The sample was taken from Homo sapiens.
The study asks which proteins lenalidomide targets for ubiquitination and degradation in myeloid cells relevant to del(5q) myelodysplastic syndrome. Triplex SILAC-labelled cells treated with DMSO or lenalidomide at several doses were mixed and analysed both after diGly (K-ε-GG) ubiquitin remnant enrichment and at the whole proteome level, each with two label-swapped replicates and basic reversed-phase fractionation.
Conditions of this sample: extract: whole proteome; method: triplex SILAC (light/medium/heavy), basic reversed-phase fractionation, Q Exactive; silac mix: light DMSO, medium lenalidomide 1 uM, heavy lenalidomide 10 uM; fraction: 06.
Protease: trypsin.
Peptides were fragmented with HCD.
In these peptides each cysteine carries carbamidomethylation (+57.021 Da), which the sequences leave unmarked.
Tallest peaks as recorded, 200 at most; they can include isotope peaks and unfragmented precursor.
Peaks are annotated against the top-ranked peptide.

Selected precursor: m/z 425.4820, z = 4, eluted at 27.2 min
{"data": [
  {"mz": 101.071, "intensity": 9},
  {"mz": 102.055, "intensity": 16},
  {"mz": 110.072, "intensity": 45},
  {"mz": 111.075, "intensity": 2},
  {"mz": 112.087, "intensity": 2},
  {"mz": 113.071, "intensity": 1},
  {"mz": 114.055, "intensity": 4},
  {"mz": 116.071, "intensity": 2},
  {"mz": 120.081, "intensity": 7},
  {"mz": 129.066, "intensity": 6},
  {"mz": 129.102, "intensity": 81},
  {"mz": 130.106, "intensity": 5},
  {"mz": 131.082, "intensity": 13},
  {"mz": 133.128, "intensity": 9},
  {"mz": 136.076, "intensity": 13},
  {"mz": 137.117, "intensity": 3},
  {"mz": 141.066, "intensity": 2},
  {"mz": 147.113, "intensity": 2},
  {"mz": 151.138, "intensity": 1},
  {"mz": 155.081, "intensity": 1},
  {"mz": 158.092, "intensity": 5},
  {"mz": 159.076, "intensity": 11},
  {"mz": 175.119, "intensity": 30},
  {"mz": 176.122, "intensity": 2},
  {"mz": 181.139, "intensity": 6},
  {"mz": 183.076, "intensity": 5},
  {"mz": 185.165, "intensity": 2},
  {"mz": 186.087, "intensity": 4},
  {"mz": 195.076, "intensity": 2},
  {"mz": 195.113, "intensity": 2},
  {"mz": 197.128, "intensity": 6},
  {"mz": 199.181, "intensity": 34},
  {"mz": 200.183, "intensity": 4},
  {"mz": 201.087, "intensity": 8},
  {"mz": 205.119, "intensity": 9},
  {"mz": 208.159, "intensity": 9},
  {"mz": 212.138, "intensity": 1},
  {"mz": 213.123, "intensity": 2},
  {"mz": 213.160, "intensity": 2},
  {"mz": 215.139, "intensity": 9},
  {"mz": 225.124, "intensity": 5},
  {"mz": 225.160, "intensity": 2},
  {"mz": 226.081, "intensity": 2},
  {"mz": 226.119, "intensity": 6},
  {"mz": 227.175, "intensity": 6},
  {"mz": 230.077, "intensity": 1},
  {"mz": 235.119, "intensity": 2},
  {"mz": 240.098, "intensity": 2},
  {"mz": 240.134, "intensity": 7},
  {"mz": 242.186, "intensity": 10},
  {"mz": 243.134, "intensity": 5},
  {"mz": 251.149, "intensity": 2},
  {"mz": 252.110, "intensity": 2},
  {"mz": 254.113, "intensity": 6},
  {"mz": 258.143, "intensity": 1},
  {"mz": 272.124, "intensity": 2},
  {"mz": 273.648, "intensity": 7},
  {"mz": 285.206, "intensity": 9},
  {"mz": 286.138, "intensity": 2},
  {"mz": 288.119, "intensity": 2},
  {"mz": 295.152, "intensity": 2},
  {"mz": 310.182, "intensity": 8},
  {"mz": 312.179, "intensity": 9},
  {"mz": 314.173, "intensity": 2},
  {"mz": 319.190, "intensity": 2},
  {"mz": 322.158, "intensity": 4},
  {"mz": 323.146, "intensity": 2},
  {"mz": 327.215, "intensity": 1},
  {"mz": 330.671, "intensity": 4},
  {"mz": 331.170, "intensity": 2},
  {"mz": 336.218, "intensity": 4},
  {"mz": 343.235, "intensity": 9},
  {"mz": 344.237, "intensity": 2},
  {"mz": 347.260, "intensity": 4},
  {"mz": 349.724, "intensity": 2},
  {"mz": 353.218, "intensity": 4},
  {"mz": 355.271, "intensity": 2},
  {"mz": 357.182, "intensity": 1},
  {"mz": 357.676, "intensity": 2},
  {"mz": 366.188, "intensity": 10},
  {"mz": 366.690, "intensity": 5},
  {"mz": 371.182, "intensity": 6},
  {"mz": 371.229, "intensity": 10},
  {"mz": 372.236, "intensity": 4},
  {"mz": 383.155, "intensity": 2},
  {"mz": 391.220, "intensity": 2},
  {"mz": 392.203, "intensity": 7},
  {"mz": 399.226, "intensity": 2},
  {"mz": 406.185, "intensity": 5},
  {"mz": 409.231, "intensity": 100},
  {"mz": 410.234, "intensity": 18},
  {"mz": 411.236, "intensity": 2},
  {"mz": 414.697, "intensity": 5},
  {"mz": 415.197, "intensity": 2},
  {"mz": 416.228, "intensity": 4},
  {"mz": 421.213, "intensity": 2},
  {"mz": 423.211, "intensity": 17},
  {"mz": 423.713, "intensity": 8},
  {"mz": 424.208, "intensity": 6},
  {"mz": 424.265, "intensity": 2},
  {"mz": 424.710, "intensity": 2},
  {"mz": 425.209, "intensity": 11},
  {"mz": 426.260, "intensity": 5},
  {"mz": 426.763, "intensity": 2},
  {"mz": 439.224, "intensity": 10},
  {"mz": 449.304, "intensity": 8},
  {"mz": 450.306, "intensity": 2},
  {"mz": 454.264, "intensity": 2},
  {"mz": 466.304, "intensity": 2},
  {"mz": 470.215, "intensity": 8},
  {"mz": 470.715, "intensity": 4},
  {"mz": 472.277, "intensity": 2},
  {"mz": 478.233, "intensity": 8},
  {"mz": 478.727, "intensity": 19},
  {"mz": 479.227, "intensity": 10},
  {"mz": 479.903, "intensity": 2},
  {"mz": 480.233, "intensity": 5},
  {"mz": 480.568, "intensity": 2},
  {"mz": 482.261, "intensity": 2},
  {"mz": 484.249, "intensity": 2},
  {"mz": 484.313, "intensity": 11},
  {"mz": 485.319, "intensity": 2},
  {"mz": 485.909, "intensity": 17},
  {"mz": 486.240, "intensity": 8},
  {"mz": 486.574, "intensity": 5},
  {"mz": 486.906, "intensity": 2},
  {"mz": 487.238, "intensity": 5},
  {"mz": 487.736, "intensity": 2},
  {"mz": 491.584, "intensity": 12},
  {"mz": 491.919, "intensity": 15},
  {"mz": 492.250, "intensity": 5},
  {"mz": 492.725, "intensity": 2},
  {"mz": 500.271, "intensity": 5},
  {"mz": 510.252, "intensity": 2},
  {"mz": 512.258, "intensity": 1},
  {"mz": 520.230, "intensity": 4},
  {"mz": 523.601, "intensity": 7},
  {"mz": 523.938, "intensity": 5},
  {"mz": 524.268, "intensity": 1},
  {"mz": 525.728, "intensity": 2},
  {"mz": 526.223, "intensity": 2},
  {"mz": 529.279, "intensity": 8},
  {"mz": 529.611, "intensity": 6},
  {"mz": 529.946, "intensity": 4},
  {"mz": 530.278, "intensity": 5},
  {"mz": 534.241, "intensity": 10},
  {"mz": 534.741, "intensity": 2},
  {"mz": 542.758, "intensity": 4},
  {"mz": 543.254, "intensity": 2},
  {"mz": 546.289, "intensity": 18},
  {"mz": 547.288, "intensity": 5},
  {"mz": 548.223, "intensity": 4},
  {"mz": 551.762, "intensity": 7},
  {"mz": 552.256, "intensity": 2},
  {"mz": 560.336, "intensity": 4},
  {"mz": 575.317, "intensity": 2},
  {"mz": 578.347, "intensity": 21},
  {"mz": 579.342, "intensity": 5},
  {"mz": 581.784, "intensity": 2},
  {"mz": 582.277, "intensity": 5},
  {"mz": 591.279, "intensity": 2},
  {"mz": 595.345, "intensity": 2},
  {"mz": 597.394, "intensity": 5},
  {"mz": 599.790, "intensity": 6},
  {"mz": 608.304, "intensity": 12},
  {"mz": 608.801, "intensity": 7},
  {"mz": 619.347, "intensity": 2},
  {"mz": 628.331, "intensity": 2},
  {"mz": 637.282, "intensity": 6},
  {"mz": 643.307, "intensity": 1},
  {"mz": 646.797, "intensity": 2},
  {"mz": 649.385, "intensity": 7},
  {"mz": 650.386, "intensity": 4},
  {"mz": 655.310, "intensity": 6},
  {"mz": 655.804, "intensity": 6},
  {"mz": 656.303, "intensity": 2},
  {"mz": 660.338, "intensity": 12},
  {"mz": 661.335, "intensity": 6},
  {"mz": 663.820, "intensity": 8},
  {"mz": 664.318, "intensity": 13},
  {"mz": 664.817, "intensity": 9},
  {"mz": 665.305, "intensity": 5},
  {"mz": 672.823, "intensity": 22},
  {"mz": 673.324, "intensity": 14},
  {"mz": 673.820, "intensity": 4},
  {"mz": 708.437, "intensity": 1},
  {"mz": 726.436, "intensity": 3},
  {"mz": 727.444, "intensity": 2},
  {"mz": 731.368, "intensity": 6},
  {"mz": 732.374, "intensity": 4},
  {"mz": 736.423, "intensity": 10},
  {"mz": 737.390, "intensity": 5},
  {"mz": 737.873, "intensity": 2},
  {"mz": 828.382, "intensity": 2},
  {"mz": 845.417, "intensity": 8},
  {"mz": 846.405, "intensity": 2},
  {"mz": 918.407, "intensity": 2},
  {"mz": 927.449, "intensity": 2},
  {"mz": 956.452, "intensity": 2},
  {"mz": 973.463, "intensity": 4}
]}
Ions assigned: 175.119 -> y1 +R; 312.179 -> y2 +H; 409.231 -> y3 +P; 205.119 -> y3++; 546.289 -> y4 +H; 273.648 -> y4++; 660.338 -> y5 +N; 330.671 -> y5++; 731.368 -> y6 +A; 366.188 -> y6++; 845.417 -> y7 +N; 423.211 -> y7++; 973.463 -> y8 +Q; 551.762 -> y9++ +E; 608.304 -> y10++ +L; 672.823 -> y11++ +E; 491.584 -> y12+++ +K; 529.279 -> y13+++ +L; 227.175 -> b2 +LL; 355.271 -> b3 +K; 484.313 -> b4 +E; 597.394 -> b5 +L; 726.436 -> b6 +E; 158.092 -> y1-NH3; 295.152 -> y2-NH3; 391.220 -> y3-H2O; 392.203 -> y3-NH3; 643.307 -> y5-NH3; 322.158 -> y5-NH3++; 357.676 -> y6-NH3++; 828.382 -> y7-NH3; 414.697 -> y7-NH3++; 956.452 -> y8-NH3; 478.727 -> y8-NH3++; 542.758 -> y9-H2O++; 599.790 -> y10-NH3++; 663.820 -> y11-H2O++; 664.318 -> y11-NH3++; 466.304 -> b4-H2O; 708.437 -> b6-H2O; 199.181 -> a2; 186.087 -> int. NA; 215.139 -> int. EL-CO; 225.124 -> int. EL-H2O; 235.119 -> int. HP; 240.134 -> int. KE-H2O; 242.186 -> int. LK; 243.134 -> int. EL; 252.110 -> int. NH; 258.143 -> int. KE; 323.146 -> int. ANH; 353.218 -> int. LKE-H2O; 371.229 -> int. LKE; 500.271 -> int. KELE; 101.071 -> imm. Q; 102.055 -> imm. E; 110.072 -> imm. H; 112.087 -> imm. R-NH3; 111.075 -> imm. H 13C; 176.122 -> y1 13C; 200.183 -> a2 13C; 331.170 -> y5++ 13C; 366.690 -> y6++ 13C; 372.236 -> int. LKE 13C; 410.234 -> y3 13C; 411.236 -> y3 13C2; 415.197 -> y7-NH3++ 13C; 423.713 -> y7++ 13C; 479.227 -> y8-NH3++ 13C; 485.319 -> b4 13C; 491.919 -> y12+++ 13C; 492.250 -> y12+++ 13C2; 529.611 -> y13+++ 13C; 529.946 -> y13+++ 13C2; 530.278 -> y13+++ 13C3; 547.288 -> y4 13C; 608.801 -> y10++ 13C; 661.335 -> y5 13C; 664.817 -> y11-NH3++ 13C; 673.324 -> y11++ 13C; 673.820 -> y11++ 13C2; 727.444 -> b6 13C; 732.374 -> y6 13C
Candidate: LLKELEQNANHPHR (0.99)
Modifications: none; Chemical formula: C73H119N25O22; Calculated monoisotopic mass: 1697.8962 Da; Matched intensity: 56%; Backbone bonds with an ion: 13 of 13; Taxon: Homo sapiens; Residues whose order the peaks leave open: none